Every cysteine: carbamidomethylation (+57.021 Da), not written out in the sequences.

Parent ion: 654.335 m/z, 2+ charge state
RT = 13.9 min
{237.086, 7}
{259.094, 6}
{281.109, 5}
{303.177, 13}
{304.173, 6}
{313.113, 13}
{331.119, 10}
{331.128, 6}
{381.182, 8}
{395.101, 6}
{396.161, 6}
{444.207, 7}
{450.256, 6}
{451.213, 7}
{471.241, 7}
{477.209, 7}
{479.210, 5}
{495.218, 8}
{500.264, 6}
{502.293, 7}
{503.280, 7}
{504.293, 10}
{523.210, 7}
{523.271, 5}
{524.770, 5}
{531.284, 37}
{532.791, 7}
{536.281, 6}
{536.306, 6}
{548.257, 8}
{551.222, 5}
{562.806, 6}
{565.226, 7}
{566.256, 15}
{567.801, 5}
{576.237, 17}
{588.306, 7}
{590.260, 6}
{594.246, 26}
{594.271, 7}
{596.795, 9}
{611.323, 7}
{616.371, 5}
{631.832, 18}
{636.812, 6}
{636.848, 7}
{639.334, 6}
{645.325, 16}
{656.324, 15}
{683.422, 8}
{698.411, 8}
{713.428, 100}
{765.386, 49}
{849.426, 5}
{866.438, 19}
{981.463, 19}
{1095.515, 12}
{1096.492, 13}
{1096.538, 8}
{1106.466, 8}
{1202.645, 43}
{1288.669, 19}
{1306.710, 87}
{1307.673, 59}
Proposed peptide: VLNDTYAGDALR 0.90
Modifications: none
Share of listed intensity explained: 18%
Bond coverage: 5 of 11
Residues the ladder does not order: V1-L2, Y6-A7, G8-R12
Assignments: {"531.284": "y5", "765.386": "y7 +YA", "866.438": "y8 +T", "981.463": "y9 +D", "1095.515": "y10 +N", "548.257": "y10++", "645.325": "precursor-H2O++"}

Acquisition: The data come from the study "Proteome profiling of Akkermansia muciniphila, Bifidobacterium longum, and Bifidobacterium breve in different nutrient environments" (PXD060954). Biological source: Akkermansia muciniphila ATCC BAA-835. Conditions of this sample: strain: ATCC BAA-835; treatment: monoculture; medium: BHI base medium; material: cell pellet; time: 24 h. The enzyme used for digestion was trypsin. Data acquired on timsTOF Pro.